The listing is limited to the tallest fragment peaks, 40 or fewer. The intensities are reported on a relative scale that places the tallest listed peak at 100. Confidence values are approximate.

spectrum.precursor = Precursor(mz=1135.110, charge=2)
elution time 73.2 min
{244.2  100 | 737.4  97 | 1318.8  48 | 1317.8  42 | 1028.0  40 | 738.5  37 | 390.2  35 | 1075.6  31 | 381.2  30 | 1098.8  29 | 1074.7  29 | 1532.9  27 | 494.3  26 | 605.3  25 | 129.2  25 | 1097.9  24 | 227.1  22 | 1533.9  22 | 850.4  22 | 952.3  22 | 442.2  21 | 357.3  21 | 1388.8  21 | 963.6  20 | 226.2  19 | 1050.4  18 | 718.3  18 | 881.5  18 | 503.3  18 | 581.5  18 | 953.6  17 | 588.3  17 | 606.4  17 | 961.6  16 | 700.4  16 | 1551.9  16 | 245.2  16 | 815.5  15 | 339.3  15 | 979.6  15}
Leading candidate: TNPEYIYAPLKEIPPADIPK (confident, 99%)
PTMs: none
Monoisotopic mass: 2268.2042 Da
Organism: Homo sapiens
Measured neutral mass: 2268.205 Da
Residues whose order the peaks leave open: T1-N2, P3-E4, P9-K11, P15-D17, P19-K20
Fragment assignments:
{244.2  100 <y(2)> | 737.4  97 <y(7)> | 1318.8  48 <?> | 1317.8  42 <y(12)> | 1028.0  40 <y(18)++> | 738.5  37 <y(7) isotope> | 390.2  35 <?> | 1075.6  31 <y(19)-H2O++> | 381.2  30 <?> | 1098.8  29 <?> | 1074.7  29 <?> | 1532.9  27 <b(13)> | 494.3  26 <?> | 605.3  25 <b(5)> | 129.2  25 <y(1)-H2O> | 1097.9  24 <?> | 227.1  22 <y(2)-NH3> | 1533.9  22 <?> | 850.4  22 <y(8)> | 952.3  22 <b(8)> | 442.2  21 <b(4)> | 357.3  21 <y(3)> | 1388.8  21 <y(13)> | 963.6  20 <?> | 226.2  19 <y(2)-H2O> | 1050.4  18 <?> | 718.3  18 <b(6)> | 881.5  18 <b(7)> | 503.3  18 <?> | 581.5  18 <?> | 953.6  17 <?> | 588.3  17 <b(5)-NH3> | 606.4  17 <?> | 961.6  16 <y(9)-H2O> | 700.4  16 <b(6)-H2O> | 1551.9  16 <y(14)> | 245.2  16 <?> | 815.5  15 <b(14)++> | 339.3  15 <y(3)-H2O> | 979.6  15 <y(9)>}

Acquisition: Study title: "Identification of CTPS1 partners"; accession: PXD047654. Sample organism: Homo sapiens. The study asks which proteins associate with the CTP synthetase CTPS1. GFP-tagged CTPS1 or GFP alone was stably expressed in CTPS1-knockout HEK293T cells and pulled down with anti-GFP beads for interactor identification by LC-MS/MS, with four independent samples per bait. Experimental condition: strain: HEK293T; material: cells; extract: GFP-Trap immunoprecipitate, on-bead tryptic digest. Digestion of the proteins employed trypsin. The peptide ions were fragmented by HCD; the mass spectrometer was Orbitrap Fusion. Expect fragment mass errors of up to 0.5 m/z.